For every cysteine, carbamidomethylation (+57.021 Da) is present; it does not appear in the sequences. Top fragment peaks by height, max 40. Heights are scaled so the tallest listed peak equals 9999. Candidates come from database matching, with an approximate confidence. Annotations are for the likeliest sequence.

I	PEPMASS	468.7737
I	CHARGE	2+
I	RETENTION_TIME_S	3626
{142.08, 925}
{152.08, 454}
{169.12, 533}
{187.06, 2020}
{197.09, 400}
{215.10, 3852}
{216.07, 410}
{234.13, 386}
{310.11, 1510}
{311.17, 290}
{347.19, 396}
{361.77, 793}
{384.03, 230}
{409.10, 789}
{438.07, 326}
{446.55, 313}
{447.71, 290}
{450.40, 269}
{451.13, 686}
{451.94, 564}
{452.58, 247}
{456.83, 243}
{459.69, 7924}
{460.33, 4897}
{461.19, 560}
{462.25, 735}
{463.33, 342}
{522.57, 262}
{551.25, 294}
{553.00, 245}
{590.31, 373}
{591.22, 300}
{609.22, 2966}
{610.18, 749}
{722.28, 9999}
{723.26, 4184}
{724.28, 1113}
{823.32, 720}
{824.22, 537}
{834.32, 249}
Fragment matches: y2 234.13, y3 347.19, y4 462.25, y5 609.22, y6 722.28, y6++ 361.77, b2 215.10, b5 590.31, b2-H2O 197.09, b3-H2O 310.11, a2 187.06, precursor-H2O++ 459.69, y5 isotope 610.18, y6 isotope 723.26
Best candidate: LTLFDLSK
Conf.: 99%
Intensity explained: 69%
Observed mass: 935.533 Da

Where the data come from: The sample was digested using trypsin. Method used for fragmentation: CID. Fragment masses are of low resolution, good to about 0.5 m/z.